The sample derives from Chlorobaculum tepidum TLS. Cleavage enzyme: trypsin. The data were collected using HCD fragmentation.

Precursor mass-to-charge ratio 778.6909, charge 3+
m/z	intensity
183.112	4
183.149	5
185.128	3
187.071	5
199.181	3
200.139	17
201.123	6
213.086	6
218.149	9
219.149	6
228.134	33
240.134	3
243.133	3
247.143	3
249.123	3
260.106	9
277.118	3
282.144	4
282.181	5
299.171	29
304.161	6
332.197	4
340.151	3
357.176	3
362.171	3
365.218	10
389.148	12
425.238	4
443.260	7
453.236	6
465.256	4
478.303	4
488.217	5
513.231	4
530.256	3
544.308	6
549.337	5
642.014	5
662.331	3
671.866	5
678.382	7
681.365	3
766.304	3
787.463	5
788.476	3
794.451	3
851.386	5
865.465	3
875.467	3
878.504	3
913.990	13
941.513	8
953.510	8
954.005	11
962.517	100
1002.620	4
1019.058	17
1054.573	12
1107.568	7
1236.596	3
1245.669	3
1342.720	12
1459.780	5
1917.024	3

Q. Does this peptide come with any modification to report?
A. No reportable modification.

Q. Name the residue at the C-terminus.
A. Lysine (K)

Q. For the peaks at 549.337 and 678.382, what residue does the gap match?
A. Difference 129.045, in line with glutamate (E) (residue mass 129.043).

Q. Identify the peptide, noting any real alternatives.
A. MQEVYDANFENDSLEALFAK (firm)

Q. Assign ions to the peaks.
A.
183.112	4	y3(2+)
183.149	5	?
185.128	3	?
187.071	5	?
199.181	3	?
200.139	17	y2-18
201.123	6	y2-17
213.086	6	?
218.149	9	y2
219.149	6	?
228.134	33	?
240.134	3	?
243.133	3	?
247.143	3	?
249.123	3	?
260.106	9	b2
277.118	3	?
282.144	4	?
282.181	5	?
299.171	29	?
304.161	6	?
332.197	4	?
340.151	3	?
357.176	3	?
362.171	3	?
365.218	10	y3
389.148	12	b3
425.238	4	?
443.260	7	?
453.236	6	?
465.256	4	?
478.303	4	y4
488.217	5	b4
513.231	4	?
530.256	3	?
544.308	6	?
549.337	5	y5
642.014	5	?
662.331	3	?
671.866	5	?
678.382	7	y6
681.365	3	?
766.304	3	b6
787.463	5	?
788.476	3	?
794.451	3	?
851.386	5	?
865.465	3	?
875.467	3	?
878.504	3	y8
913.990	13	?
941.513	8	?
953.510	8	?
954.005	11	?
962.517	100	?
1002.620	4	?
1019.058	17	?
1054.573	12	?
1107.568	7	y10
1236.596	3	?
1245.669	3	?
1342.720	12	?
1459.780	5	?
1917.024	3	?
Apparently also in the isolation window: NLALPPGGRPILATISSFPEER, 3+, precursor 779.10. Ions: b2 228.134, b3 299.171, y2 304.161, y4 530.256, y7 851.386, y13 1459.780